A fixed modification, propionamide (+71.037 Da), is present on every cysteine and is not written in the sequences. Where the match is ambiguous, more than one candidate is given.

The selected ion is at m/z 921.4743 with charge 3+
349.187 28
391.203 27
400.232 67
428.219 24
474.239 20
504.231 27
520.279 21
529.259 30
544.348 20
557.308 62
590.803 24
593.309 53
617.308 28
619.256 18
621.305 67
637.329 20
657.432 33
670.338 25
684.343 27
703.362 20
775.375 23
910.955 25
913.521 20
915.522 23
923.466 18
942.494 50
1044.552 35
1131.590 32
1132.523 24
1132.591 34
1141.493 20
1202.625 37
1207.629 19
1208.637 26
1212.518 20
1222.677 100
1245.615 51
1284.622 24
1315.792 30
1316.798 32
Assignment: TVTLQGNLDPCALYASEEEIGQLVK
Conf.: 90%
Modified residues: only the fixed ones | Formula: C120H196N30O42S | Matched intensity: 28% | Backbone bonds with an ion: 8 of 24 | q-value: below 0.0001 | Protein match: Uroporphyrinogen decarboxylase (UROD, P06132) | Residues: 298-322 | Order not shown by the fragments: T1-D9, P10-A12, L13-Y14, G21-K25
Explained peaks:
- y11-NH3(2+), 593.31
- b9, 942.49
- y11, 1202.63
- y9, 1044.55
- y10 iso1, 1132.59
- y6, 657.43
- y10, 1131.59
- y16(2+), 910.96
- b12, 1284.62
- y8, 915.52
- y5, 544.35

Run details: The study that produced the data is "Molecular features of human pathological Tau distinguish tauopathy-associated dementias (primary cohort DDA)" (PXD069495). The specimen is from Homo sapiens. Proteolysis: trypsin. For these measurements the instrument was timsTOF Pro.